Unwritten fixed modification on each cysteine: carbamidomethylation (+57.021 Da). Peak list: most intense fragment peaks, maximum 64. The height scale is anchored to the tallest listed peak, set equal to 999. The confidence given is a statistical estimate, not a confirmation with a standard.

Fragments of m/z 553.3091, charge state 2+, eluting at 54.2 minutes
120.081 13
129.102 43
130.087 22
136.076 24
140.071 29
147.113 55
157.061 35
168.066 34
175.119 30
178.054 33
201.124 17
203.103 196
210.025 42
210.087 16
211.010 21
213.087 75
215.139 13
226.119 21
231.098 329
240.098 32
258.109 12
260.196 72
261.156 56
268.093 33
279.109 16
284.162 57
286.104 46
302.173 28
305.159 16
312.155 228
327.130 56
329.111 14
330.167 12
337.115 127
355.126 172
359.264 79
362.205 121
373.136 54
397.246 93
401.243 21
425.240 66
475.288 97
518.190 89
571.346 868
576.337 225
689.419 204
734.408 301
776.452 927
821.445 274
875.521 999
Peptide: TEVSLTLTNK - firm, 99%
Formula: C47H84N12O18 | Error: +0.9 ppm | Explained intensity: 57% | Bonds covered: 8 of 9 | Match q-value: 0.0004 | Protein: Ras GTPase-activating-like protein IQGAP1 (IQGAP1, P46940) | Protein positions: 1359-1368 | Organism: Homo sapiens | Order not shown by the fragments: T1-E2
Peak identities:
120.081 13 unknown
129.102 43 y(1)-H2O+
130.087 22 y(1)-NH3+
136.076 24 unknown
140.071 29 unknown
147.113 55 y(1)+
157.061 35 unknown
168.066 34 unknown
175.119 30 unknown
178.054 33 unknown
201.124 17 internal-SL
203.103 196 a(2)+
210.025 42 unknown
210.087 16 unknown
211.010 21 unknown
213.087 75 b(2)-H2O+
215.139 13 internal-LT
226.119 21 unknown
231.098 329 b(2)+
240.098 32 unknown
258.109 12 unknown
260.196 72 unknown
261.156 56 y(2)+
268.093 33 unknown
279.109 16 unknown
284.162 57 unknown
286.104 46 unknown
302.173 28 a(3)+
305.159 16 unknown
312.155 228 b(3)-H2O+
327.130 56 unknown
329.111 14 unknown
330.167 12 b(3)+
337.115 127 unknown
355.126 172 unknown
359.264 79 unknown
362.205 121 y(3)+
373.136 54 unknown
397.246 93 unknown
401.243 21 internal-VSLT
425.240 66 unknown
475.288 97 y(4)+
518.190 89 unknown
571.346 868 unknown
576.337 225 y(5)+
689.419 204 y(6)+
734.408 301 unknown
776.452 927 y(7)+
821.445 274 unknown
875.521 999 y(8)+

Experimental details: Material from Homo sapiens was analysed. Sample conditions: clinical group: ovarian cancer metastasis; extract: ECM enrichment, urea solubilization, trypsin digest. Proteins were cut into peptides with trypsin. Acquisition was done on Q Exactive.